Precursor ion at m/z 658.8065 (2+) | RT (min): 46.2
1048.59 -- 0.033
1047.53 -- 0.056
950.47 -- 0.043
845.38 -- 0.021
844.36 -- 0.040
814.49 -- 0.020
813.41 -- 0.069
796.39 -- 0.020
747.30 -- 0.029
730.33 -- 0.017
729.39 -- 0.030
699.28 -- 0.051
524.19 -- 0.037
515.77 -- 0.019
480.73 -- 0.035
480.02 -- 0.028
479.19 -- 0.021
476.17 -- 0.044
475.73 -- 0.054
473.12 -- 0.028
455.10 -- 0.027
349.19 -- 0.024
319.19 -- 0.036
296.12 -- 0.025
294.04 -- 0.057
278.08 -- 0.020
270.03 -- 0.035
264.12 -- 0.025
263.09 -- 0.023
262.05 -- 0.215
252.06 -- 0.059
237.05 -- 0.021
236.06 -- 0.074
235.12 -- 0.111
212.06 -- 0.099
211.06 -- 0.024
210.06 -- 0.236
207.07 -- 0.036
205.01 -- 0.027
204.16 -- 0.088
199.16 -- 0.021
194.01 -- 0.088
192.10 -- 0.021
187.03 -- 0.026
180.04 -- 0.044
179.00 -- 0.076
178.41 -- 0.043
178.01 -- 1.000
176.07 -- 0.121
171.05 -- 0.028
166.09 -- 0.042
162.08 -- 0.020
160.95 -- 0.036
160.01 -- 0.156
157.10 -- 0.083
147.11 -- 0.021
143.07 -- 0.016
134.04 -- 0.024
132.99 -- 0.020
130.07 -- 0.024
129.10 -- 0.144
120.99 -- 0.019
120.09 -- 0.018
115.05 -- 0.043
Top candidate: [+43.0058]-LIPHNGYC[+57.0215]DGK (0.90)
Elemental formula: C56H85N17O18S
Monoisotopic mass: 1315.5979 Da
Precursor mass error: +0.4 ppm
Bond coverage: 9 of 10
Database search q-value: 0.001
Stretches of unproven order: G6-Y7
Fragment matches: {"a(1) or y(1)-18": 129.10, "y(1)": 147.11, "b(1)": 157.10, "y(2)": 204.16, "y(3)": 319.19, "b(3)-18": 349.19, "y(8)^2": 475.73, "y(4)": 479.19, "y(6)": 699.28, "y(7)-17": 796.39, "y(7)": 813.41, "y(7) 13C": 814.49, "y(8)": 950.47, "y(9)": 1047.53, "y(9) 13C": 1048.59}

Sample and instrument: Protease: trypsin. Fragmentation technique: HCD. Fragment tolerance: 0.5 m/z.